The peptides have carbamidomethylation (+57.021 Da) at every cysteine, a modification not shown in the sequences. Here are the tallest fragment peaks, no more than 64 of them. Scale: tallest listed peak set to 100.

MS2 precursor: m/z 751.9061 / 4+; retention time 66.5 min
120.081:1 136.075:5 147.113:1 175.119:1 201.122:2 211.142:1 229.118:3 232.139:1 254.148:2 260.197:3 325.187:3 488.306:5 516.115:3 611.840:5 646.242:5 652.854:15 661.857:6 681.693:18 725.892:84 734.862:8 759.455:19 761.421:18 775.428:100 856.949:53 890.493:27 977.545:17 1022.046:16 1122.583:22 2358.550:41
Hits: {"RGDKPVPINPFTAGVYVATMMATVEVLK": 0.90}
Modifications: none
Formula: C136H222N34O38S2
Calculated mass: 3003.5926 Da
Matched intensity: 76%
Bonds covered: 11 of 27
Residues the ladder does not order: R1-N9, P10-T12, A13-G14, V17-A18, T19-M20, A22-V24, E25-V26
Explained peaks: 147.113 = y1 +K | 260.197 = y2 +L | 488.306 = y4 +EV | 759.455 = y7 +ATV | 890.493 = y8 +M | 1122.583 = y10 +TM | 977.545 = b9 | 661.857 = b12^2 +PFT | 725.892 = b14^2 +AG | 775.428 = b15^2 +V | 856.949 = b16^2 +Y | 652.854 = b12-H2O^2 | 201.122 = internal TV | 211.142 = internal PI | 229.118 = internal VE | 325.187 = internal PIN | 120.081 = immonium F | 136.075 = immonium Y

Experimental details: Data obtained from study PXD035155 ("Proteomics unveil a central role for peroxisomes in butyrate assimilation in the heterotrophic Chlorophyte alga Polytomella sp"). The sample under study is from Polytomella sp. SAG 198.80. Sample details: strain: SAG 198.80; material: cells; medium: HBP medium with butyrate (1 gC/L); time: exponential growth phase. Proteins were proteolysed with trypsin. Tandem mass spectra were obtained on Q Exactive HF.